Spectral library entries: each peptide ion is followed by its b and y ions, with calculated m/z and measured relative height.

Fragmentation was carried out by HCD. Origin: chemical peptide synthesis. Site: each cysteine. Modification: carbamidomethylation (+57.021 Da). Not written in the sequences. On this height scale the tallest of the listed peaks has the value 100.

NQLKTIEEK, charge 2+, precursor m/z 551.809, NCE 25
147.113 30 y1
243.109 97 b2
276.155 84 y2
356.193 40 b3
405.198 15 y3
414.235 1 b7 2+
430.758 4 y7 2+
478.756 1 b8 2+
484.288 5 b4
494.787 29 y8 2+
518.282 12 y4
585.336 9 b5
619.330 50 y5
698.420 6 b6
747.425 62 y6
827.462 63 b7
860.509 100 y7
956.505 19 b8

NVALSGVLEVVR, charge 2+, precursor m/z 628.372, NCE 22
175.119 6 y1
214.119 86 b2
274.187 6 y2
285.156 80 b3
373.256 7 y3
398.240 38 b4
429.756 1 y8 2+
485.272 21 b5
502.298 17 y4
521.816 10 y10 2+
542.293 4 b6
571.351 3 y11 2+
615.382 28 y5
641.362 11 b7
714.451 10 y6
754.446 5 b8
771.472 50 y7
858.504 97 y8
883.488 3 b9
971.588 53 y9
982.557 3 b10
1042.625 100 y10
1081.625 2 b11

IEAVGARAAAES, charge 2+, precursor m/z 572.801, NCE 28
106.050 7 y1
235.092 6 y2
243.134 100 b2
306.130 4 y3
314.171 63 b3
349.203 1 b7 2+
366.685 1 y8 2+
377.167 1 y4
384.722 1 b8 2+
413.239 8 b4
416.220 1 y9 2+
420.240 3 b9 2+
448.204 1 y5
451.738 2 y10 2+
455.759 3 b10 2+
470.261 1 b5
516.259 1 y11 2+
520.280 5 b11 2+
541.298 1 b6
604.305 4 y6
675.342 5 y7
697.399 2 b7
732.363 49 y8
768.436 1 b8
831.432 19 y9
839.473 7 b9
902.469 53 y10
910.510 10 b10
1031.512 8 y11
1039.553 3 b11

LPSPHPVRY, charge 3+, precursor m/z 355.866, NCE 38
182.081 1 y1
211.144 1 b2
267.655 5 y4 2+
298.176 1 b3
336.185 17 y5 2+
338.182 5 y2
384.711 3 y6 2+
395.229 1 b4
428.227 1 y7 2+
437.251 9 y3
534.303 100 y4
629.341 1 b6
671.362 12 y5
768.415 11 y6
855.447 4 y7

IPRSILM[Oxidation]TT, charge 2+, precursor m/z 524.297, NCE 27
120.066 16 y1
211.144 2 b2
221.113 54 y2
284.184 1 b5 2+
340.726 6 b6 2+
367.245 5 b3
368.149 16 y3
414.244 36 b7 2+
454.277 3 b4
464.768 25 b8 2+
467.755 18 y8 2+
481.233 6 y4
567.361 31 b5
680.445 84 b6
827.481 100 b7
837.450 7 y7
928.528 17 b8
934.503 31 y8